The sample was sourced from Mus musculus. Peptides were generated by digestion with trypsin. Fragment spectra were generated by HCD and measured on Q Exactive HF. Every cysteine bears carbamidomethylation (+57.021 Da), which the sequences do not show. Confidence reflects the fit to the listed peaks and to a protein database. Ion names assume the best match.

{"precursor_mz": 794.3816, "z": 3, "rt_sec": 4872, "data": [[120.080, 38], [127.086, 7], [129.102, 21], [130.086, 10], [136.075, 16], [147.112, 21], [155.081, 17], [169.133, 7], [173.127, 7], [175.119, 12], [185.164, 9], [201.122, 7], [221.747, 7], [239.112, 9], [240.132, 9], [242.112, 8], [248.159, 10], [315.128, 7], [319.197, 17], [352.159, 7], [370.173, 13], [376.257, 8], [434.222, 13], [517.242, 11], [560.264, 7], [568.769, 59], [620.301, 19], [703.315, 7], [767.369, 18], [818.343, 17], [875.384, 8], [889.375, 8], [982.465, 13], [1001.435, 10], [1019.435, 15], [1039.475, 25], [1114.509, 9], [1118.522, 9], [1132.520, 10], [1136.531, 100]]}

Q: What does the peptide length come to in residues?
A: A total of 22 residues.

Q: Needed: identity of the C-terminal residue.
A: Lysine, symbol K.

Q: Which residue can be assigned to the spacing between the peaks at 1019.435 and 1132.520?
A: The gap equals 113.085 and corresponds to leucine or isoleucine (L/I), which has a residue mass of 113.084.

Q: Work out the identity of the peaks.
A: 147.112 [y1 +K], 248.159 [y2 +T], 319.197 [y3 +A], 434.222 [y4 +D], 620.301 [y5 +W], 767.369 [y6 +F], 982.465 [y8 +SQ], 1039.475 [y9 +G], 1136.531 [y10 +P], 568.769 [y10^2], 1019.435 [b10], 1132.520 [b11 +L], 129.102 [y1-H2O], 130.086 [y1-NH3], 1118.522 [y10-H2O], 560.264 [y10-NH3^2], 240.132 [b3-H2O], 1001.435 [b10-H2O], 1114.509 [b11-H2O], 127.086 [int PG-CO], 155.081 [int PG], 173.127 [int SL-CO], 201.122 [int SL], 242.112 [int PGS], 315.128 [int QEG], 370.173 [int PGSQ], 517.242 [int PGSQF], 703.315 [int PGSQFW], 120.080 [F immonium]

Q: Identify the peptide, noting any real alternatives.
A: GSLSSCLQEGLIPGSQFWDATK
Probability: 0.99

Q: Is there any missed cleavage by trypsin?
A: None were missed.

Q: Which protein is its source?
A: DNA mismatch repair protein Msh6 (Msh6, P54276), residues 610 to 631.